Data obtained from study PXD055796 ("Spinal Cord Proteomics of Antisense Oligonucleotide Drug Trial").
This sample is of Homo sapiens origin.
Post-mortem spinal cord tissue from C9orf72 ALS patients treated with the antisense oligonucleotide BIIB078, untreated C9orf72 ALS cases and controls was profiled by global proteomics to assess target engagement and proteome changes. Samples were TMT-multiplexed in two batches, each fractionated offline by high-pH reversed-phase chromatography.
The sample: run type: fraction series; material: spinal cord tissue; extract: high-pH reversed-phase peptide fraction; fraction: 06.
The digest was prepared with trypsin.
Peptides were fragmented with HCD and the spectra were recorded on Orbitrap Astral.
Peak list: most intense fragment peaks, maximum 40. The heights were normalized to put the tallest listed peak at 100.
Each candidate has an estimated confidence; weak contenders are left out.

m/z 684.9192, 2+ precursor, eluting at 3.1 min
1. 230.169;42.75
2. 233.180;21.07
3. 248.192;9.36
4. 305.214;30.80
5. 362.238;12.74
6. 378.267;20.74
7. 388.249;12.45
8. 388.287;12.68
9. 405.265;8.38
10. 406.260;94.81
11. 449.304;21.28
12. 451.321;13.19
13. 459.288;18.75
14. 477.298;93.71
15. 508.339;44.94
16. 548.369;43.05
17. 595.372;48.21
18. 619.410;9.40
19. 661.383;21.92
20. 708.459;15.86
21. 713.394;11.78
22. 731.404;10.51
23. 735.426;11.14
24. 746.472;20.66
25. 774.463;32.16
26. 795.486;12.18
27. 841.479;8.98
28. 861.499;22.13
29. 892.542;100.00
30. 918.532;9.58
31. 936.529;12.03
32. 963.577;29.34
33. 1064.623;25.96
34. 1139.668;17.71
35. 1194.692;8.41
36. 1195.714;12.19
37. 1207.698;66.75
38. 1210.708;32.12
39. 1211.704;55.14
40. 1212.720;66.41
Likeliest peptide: (tmtpro)-TAPSLSGK(tmtpro)
ID confidence: firm
Alternative assignments: n/a
Mods: a TMTpro tag on the N-terminus and a TMTpro tag on K8
Molecular formula: C48[13C]14H107N11[15N]4O18
Calculated mass: 1367.8270 Da
Mass error: -2.3 ppm
Intensity explained: 56%
Bond coverage: 7 of 7
Taxon: Homo sapiens
Neutral mass: 1367.824 Da
Cleavage: one end was not made by the enzyme
Identified fragments: {"whole tag": 305.21, "a1": 378.27, "b1": 406.26, "a2": 449.30, "y1": 451.32, "b2-H2O": 459.29, "b2": 477.30, "y2": 508.34, "y3": 595.37, "b4": 661.38, "y4": 708.46, "a5": 746.47, "b5": 774.46, "y5": 795.49, "b6": 861.50, "y6": 892.54, "b7": 918.53, "y7": 963.58}